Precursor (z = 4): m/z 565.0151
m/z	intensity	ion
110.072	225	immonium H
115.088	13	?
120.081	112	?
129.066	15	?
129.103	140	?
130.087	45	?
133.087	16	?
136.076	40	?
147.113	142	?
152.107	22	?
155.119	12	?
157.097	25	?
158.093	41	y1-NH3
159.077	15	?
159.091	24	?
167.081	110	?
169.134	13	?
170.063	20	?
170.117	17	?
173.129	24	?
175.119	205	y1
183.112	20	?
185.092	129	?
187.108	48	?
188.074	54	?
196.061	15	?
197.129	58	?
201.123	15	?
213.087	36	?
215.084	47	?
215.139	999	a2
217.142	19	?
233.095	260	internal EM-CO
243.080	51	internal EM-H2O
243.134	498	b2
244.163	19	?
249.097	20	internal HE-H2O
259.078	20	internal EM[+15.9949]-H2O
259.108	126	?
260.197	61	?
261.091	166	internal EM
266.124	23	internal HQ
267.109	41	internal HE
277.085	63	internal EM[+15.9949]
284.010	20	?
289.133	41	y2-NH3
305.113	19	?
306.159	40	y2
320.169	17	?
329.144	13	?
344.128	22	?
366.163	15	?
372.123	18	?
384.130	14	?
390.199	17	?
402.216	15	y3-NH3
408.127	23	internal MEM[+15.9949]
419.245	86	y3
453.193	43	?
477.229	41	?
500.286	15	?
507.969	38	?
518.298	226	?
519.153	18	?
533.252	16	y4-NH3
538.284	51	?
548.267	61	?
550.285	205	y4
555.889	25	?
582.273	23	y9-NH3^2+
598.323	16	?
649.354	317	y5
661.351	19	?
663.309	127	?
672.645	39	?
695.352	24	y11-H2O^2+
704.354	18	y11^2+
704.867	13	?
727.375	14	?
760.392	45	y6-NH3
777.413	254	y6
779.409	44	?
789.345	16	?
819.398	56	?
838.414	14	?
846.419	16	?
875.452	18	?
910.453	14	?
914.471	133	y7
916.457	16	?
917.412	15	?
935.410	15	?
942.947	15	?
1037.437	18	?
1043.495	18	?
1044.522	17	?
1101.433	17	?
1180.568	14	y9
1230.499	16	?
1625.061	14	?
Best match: LEMEM[+15.9949]EAARHEHQVMLMR, leaning; alternatively LEM[+15.9949]EMEAARHEHQVMLMR, doubtful
Same sequence; the site is what is uncertain.
Source protein: Non-POU domain-containing octamer-binding protein (NONO, Q15233)
Location: 296-313
Organism: Homo sapiens

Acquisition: Sample species: Homo sapiens. Sample details: strain: HEK293T; material: cells; method: Q Exactive, data-dependent MS/MS. The protein sample was treated with trypsin for digestion. Acquired with HCD fragmentation.